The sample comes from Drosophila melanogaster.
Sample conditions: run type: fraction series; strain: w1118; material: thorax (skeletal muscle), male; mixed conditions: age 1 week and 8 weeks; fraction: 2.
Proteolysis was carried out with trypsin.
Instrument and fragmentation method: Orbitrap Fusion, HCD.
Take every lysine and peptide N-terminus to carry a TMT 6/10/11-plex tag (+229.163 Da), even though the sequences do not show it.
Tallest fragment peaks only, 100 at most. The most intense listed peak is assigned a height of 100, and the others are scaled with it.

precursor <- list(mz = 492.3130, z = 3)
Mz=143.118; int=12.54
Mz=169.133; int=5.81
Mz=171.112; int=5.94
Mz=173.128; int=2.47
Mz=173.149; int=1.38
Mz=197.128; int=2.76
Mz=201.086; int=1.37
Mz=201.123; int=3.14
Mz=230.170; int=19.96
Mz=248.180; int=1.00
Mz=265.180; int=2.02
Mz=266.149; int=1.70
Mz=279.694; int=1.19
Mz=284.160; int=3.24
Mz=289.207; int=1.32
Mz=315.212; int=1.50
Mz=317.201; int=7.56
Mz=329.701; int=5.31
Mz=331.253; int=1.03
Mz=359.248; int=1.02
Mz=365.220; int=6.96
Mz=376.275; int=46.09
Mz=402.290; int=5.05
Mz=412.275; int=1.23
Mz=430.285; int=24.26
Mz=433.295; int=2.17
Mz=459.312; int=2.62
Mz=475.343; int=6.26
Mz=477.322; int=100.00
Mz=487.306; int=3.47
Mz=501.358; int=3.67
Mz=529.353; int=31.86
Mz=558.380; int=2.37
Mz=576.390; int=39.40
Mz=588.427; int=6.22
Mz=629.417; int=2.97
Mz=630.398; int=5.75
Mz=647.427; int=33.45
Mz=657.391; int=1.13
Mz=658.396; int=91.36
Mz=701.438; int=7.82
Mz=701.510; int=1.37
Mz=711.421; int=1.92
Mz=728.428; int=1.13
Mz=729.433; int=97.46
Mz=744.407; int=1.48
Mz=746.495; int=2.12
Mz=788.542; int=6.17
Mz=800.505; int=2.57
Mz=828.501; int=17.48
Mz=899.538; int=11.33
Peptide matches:
1) SLVEAVAVTK - 99%
PTMs: only the fixed ones
Molecular formula: C61[13C]8H121N13[15N]2O19
Mass error: -0.0 ppm
Explained intensity: 91%
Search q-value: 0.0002
Protein match: Large ribosomal subunit protein mL42 (mRpL42, Q7K0A0)
Residues whose order the peaks leave open: none
Fragment annotation: 143.118 = int. AV-CO, 171.112 = int. AV, 173.128 = int. VT-CO, 201.086 = int. EA, 201.123 = int. VT, 230.170 = cleaved tag, 279.694 = y3-H2O^2, 289.207 = a1, 315.212 = y4-H2O^2, 317.201 = b1, 359.248 = y1-NH3, 376.275 = y1, 402.290 = a2, 412.275 = b2-H2O, 430.285 = b2, 459.312 = y2-H2O, 477.322 = y2, 501.358 = a3, 529.353 = b3, 558.380 = y3-H2O, 576.390 = y3, 629.417 = y4-H2O, 630.398 = y4-NH3, 647.427 = y4, 658.396 = b4, 701.438 = a5, 711.421 = b5-H2O, 729.433 = b5, 746.495 = y5, 800.505 = y6-NH3, 828.501 = b6, 899.538 = b7